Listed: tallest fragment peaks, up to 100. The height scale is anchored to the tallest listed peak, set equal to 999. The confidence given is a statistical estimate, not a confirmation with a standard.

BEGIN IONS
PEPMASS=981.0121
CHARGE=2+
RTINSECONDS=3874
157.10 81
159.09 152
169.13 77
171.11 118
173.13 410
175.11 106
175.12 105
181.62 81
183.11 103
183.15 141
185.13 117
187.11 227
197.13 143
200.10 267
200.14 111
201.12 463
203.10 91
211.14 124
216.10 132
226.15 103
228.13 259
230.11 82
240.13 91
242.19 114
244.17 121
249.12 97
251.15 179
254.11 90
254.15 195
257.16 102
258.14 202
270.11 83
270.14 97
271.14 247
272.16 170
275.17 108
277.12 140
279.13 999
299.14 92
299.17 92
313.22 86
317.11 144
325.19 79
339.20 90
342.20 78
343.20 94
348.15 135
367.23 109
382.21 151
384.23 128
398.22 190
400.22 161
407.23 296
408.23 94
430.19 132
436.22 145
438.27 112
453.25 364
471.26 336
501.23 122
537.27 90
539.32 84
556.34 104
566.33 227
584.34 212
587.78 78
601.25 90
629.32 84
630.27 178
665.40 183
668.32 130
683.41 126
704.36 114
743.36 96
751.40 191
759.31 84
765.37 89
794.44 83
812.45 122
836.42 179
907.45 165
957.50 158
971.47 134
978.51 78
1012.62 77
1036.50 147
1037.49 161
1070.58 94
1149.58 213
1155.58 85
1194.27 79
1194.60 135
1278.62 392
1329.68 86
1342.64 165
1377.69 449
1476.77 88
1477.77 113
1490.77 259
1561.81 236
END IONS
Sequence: SIAQALVELEANSDLKPY
Estimated confidence: 0.99
Competing matches: none
Modifications: none
Molecular formula: C87H141N21O30
Intensity explained: 53%
Backbone bonds with an ion: 12 of 17
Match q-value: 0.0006
Peptide ends: one end was not made by the enzyme
Residues whose order the peaks leave open: S1-I2, N12-L15, P17-Y18
Fragment matches: y2 at 279.13 | y3 at 407.23 | y7 at 836.42 | y8 at 907.45 | y9 at 1036.50 | y10 at 1149.58 | y11 at 1278.62 | y12 at 1377.69 | y13 at 1490.77 | y14 at 1561.81 | b2 at 201.12 | b3 at 272.16 | b4 at 400.22 | b5 at 471.26 | b6 at 584.34 | b7 at 683.41 | b8 at 812.45 | y6-H2O at 704.36 | b2-H2O at 183.11 | b3-H2O at 254.15 | b4-H2O at 382.21 | b5-H2O at 453.25 | b6-H2O at 566.33 | b7-H2O at 665.40 | b8-H2O at 794.44 | a2 at 173.13 | a3 at 244.17 | a6 at 556.34 | internal-IA at 185.13 | internal-AQ at 200.10 | internal-KP at 226.15 | internal-LK at 242.19 | internal-AQA at 271.14 | internal-NSD at 317.11 | internal-LVE at 342.20 | internal-IAQA at 384.23 | internal-NSDL at 430.19

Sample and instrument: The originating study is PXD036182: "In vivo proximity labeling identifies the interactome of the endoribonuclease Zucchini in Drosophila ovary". The sample was prepared from Drosophila melanogaster. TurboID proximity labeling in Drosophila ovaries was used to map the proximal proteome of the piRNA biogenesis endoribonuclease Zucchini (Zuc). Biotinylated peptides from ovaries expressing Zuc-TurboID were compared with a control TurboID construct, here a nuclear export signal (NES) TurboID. Conditions of this sample: material: ovary; genotype: transgenic Zucchini-TurboID; treatment: bait: Zucchini-TurboID; extract: streptavidin-enriched biotinylated peptides. Cleaved with trypsin. Mass spectrometer: Orbitrap Eclipse. Fragmentation method: HCD.